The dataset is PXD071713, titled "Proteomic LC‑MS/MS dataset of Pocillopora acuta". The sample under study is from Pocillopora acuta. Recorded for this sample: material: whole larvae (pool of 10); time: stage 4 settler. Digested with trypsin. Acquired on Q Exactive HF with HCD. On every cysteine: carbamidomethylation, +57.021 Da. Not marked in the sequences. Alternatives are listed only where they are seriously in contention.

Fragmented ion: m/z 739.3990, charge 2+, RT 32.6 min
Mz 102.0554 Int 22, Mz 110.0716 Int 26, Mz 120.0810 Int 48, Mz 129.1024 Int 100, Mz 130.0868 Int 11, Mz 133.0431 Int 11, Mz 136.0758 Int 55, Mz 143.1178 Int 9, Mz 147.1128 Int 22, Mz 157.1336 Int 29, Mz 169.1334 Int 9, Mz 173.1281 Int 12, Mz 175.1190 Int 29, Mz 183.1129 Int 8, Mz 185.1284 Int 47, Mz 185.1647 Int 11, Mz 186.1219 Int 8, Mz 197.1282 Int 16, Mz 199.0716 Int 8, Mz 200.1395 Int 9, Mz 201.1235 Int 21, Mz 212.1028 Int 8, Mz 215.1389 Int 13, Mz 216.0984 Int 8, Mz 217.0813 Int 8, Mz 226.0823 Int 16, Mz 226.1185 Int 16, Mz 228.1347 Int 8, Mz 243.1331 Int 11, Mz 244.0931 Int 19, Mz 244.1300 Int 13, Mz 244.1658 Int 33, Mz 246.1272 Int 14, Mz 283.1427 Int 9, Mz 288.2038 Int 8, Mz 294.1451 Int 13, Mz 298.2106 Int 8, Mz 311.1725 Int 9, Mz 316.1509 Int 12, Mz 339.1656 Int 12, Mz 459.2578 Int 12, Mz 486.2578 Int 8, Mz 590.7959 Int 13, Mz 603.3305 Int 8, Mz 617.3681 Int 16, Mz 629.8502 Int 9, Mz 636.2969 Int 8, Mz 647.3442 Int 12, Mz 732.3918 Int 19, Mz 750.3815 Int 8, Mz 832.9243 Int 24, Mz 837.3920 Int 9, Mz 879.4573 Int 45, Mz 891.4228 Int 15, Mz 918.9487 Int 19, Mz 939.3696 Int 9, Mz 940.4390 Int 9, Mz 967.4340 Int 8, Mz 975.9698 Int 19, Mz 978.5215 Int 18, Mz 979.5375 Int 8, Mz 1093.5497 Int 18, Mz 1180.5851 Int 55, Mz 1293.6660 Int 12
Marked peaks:
147.1128,y1
244.1658,y2
617.3681,y6
732.3918,y7
879.4573,y8
978.5215,y9
1093.5497,y10
1180.5851,y11
590.7959,y11^2+
1293.6660,y12
647.3442,y12^2+
185.1284,b2
298.2106,b3
129.1024,y1-18
130.0868,y1-17
157.1336,a2
316.1509,internal ISD
120.0810,immonium F
Top hit: LAISDVFDTSGKPK
Confidence: 0.99
Molecular formula: C66H108N16O22
Theoretical neutral mass: 1476.7824 Da
Error: +0.7 ppm
Backbone bonds with an ion: 9 of 13
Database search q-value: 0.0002
Source protein: Serine/threonine-protein phosphatase (pdam_00017785, A0A3M6UNL7)
Residues: 26-39
Measured neutral mass: 1476.783 Da
Stretches of unproven order: L1-A2, T9-K12